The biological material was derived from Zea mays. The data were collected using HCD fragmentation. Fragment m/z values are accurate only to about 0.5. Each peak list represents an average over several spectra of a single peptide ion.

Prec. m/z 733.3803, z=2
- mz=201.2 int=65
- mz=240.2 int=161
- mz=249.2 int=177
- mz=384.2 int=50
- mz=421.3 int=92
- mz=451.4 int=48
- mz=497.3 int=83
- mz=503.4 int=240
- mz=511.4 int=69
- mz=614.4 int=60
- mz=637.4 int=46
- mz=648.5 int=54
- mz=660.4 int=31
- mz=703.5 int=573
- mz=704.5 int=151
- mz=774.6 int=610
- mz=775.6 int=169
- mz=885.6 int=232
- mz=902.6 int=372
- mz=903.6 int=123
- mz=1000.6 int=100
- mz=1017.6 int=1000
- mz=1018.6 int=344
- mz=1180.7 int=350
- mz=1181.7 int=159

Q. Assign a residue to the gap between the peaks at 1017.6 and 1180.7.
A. A residue mass of 163.1, that of tyrosine (Y), matches the observed gap of 163.1.

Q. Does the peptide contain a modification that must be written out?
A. None.

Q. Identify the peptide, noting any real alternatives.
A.
* GDLYDQASLVSAVK | 0.99

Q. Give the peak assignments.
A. 1017.6 = y10, 774.6 = y8, 703.5 = y7, 902.6 = y9, 1180.7 = y11, 1018.6 = y10 iso1, 503.4 = y5, 885.6 = y9-NH3, 775.6 = y8 iso1, 1181.7 = y11 iso1, 704.5 = y7 iso1, 903.6 = y9 iso1, 1000.6 = y10-NH3, 421.3 = a4

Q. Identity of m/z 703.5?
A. The identity of the m/z 703.5 peak is y7: the last 7 residues (SLVSAVK), charge 1+.

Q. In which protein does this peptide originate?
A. Isoflavone reductase homolog IRL (IRL, P52580), residues 63 to 76.